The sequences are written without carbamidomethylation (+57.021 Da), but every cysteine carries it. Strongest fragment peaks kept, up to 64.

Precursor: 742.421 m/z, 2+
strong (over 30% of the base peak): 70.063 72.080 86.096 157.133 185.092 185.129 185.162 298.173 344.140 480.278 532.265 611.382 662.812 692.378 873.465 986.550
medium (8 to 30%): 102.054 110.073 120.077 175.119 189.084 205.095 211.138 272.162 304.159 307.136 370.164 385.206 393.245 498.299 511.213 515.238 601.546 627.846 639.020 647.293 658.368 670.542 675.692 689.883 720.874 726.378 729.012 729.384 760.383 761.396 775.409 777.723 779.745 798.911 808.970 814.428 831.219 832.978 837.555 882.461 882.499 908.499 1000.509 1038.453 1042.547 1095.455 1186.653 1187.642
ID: SPLSIIILDDIER [99%]
Elemental formula: C66H114N16O22 | Calculated monoisotopic mass: 1482.8294 Da | Cleavages seen: 10 of 12 | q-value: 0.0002 | From protein: Vesicle-fusing ATPase (L484_014510, W9S6Y9) | Order not shown by the fragments: S1-P2, D10-I11
Marked peaks:
m/z 86.096: imm L/I
m/z 185.092: b2
m/z 873.465: y7
m/z 298.173: b3
m/z 986.550: y8
m/z 480.278: b5-H2O
m/z 70.063: imm P
m/z 532.265: y4
m/z 611.382: b6
m/z 304.159: y2
m/z 175.119: y1
m/z 385.206: b4
m/z 498.299: b5
m/z 102.054: imm E
m/z 760.383: y6
m/z 515.238: y4-NH3
m/z 837.555: b8
m/z 647.293: y5
m/z 1186.653: y10

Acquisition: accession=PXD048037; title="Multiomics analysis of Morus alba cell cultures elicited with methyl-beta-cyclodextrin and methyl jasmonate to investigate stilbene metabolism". Organism of origin: Morus alba. Sample conditions: material: suspension culture cells; extract: total protein, phenol extraction, tryptic digest; time: 48 h. The peptides come from proteins digested with trypsin. The instrument in this experiment was 6550 iFunnel Q-TOF LC/MS; ions were fragmented by CID.